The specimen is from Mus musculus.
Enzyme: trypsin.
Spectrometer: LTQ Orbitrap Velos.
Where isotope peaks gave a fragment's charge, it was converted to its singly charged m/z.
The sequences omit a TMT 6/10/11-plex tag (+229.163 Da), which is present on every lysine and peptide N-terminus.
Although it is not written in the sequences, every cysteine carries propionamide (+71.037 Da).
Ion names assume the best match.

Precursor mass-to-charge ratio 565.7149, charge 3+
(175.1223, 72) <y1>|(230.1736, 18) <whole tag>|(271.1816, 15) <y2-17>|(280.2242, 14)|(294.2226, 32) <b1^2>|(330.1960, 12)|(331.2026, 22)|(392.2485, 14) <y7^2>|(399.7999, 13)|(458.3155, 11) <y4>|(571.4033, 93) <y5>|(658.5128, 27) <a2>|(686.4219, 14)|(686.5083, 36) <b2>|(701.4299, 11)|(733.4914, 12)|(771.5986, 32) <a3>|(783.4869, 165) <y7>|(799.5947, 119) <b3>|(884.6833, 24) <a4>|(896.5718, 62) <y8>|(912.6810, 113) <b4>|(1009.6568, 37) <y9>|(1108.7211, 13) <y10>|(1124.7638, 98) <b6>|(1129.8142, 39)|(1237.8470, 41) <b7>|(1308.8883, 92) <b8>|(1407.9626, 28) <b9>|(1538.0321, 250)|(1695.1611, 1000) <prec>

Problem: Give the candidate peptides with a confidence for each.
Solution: KVILPDLAVLR - 99%

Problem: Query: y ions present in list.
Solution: y1, y4, y5, y7, y8, y9 and y10.